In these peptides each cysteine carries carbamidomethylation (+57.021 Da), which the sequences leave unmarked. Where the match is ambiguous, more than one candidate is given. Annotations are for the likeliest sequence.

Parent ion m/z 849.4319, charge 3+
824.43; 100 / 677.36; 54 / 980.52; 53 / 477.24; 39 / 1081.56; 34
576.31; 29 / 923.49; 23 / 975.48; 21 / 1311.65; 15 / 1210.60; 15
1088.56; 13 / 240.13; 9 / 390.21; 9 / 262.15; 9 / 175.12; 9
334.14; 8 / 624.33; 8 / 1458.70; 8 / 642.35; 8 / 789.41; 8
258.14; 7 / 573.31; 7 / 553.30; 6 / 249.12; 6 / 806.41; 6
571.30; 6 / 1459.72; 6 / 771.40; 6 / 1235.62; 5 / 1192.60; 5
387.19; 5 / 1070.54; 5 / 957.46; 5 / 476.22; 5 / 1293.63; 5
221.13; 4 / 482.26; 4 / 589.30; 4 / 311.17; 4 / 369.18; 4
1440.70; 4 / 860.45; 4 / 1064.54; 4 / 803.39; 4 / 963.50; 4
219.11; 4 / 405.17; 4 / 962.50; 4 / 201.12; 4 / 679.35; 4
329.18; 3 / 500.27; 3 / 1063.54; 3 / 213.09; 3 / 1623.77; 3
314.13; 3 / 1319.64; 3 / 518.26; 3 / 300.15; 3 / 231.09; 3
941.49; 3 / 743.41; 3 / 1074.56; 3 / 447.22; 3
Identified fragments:
y1: 175.12
internal TV: 201.12
internal AF: 219.11
internal FT-CO: 221.13
b2-H2O: 240.13
internal FT: 249.12
b2: 258.14
y2: 262.15
internal ADI: 300.15
internal FAD: 334.14
b3-H2O: 369.18
b3: 387.19
y3: 390.21
internal AFAD: 405.17
internal FADI: 447.22
y4: 477.24
b4-H2O: 482.26
b4: 500.27
b5-H2O: 553.30
b5: 571.30
y5: 576.31
b6-H2O: 624.33
b6: 642.35
y6: 677.36
b7-H2O: 771.40
b7: 789.41
b15-H2O++: 803.39
y7-H2O: 806.41
y7: 824.43
b8: 860.45
y8: 923.49
b9-H2O: 957.46
y9-H2O: 962.50
y9-H2O 13C: 963.50
b9: 975.48
y9: 980.52
y10-H2O: 1063.54
y10-NH3: 1064.54
b10-H2O: 1070.54
y10: 1081.56
b10: 1088.56
y11-H2O: 1192.60
y11: 1210.60
y12-H2O: 1293.63
y12: 1311.65
b12-NH3: 1319.64
y13-H2O: 1440.70
Possible peptides:
* EKELAAFADIFTETGVFTVSQSR, 0.99
Elemental formula: C114H176N28O38; Cleavages seen: 21 of 22; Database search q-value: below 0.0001; Species: Bacillus atrophaeus; Observed mass: 2545.274 Da

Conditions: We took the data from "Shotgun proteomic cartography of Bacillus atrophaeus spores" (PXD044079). Biological source: Bacillus atrophaeus ATCC 9372. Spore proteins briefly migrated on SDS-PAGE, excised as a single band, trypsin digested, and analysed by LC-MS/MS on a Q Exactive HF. Experimental condition: strain: ATCC 9372; material: spores; extract: SDS-PAGE single band, trypsin digest. Enzyme used for proteolysis: trypsin. Tandem mass spectra were obtained on Q Exactive HF.